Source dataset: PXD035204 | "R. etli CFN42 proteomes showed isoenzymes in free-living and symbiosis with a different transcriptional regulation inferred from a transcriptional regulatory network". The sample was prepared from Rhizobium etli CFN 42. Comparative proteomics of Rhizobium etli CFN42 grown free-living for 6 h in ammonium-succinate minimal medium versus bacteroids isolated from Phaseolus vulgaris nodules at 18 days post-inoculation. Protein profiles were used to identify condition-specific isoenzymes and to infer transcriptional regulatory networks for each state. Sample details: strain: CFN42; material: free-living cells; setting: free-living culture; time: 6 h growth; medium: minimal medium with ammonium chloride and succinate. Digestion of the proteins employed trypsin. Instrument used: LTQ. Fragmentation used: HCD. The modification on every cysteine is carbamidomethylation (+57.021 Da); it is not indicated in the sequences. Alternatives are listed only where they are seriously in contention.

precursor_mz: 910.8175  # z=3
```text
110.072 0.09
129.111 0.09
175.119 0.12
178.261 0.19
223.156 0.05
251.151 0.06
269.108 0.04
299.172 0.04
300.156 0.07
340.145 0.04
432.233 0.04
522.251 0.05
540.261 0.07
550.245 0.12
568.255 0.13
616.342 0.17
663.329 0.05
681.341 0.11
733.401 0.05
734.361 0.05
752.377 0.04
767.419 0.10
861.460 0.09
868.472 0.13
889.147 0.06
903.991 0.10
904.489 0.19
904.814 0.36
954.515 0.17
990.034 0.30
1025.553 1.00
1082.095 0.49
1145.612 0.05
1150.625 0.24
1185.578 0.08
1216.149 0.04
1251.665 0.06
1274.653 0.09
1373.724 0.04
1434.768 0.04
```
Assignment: Q(+0.98)VAMHIAATAPLAIRPEEVDAAVAER
Conf.: 90%
Molecular formula: C118H196N34O38S | Matched intensity: 82% | Bond coverage: 12 of 25 | Source protein: Elongation factor Ts (tsf, Q2K8Y6) | Organism: Rhizobium etli | Residues the ladder does not order: Q1-V2, P11-R15, P16-D20, A21-E25
Interpreted peaks: 1025.553 -> y20²⁺, 1082.095 -> y21²⁺, 904.814 -> p-H2O³⁺, 990.034 -> y19²⁺, 1150.625 -> y22²⁺, 904.489 -> y17²⁺ 13C, 616.342 -> y6, 954.515 -> y18²⁺, 868.472 -> y16²⁺, 568.255 -> b5, 175.119 -> y1, 550.245 -> b5-H2O, 681.341 -> b6, 903.991 -> y17²⁺, 110.072 -> imm H, 1185.578 -> y11, 300.156 -> b3, 540.261 -> a5, 1251.665 -> y24²⁺, 251.151 -> int HI, 663.329 -> b6-H2O, 223.156 -> int HI-CO, 734.361 -> b7-H2O, 1216.149 -> y23²⁺, 340.145 -> int AMH, 752.377 -> b7, 269.108 -> int MH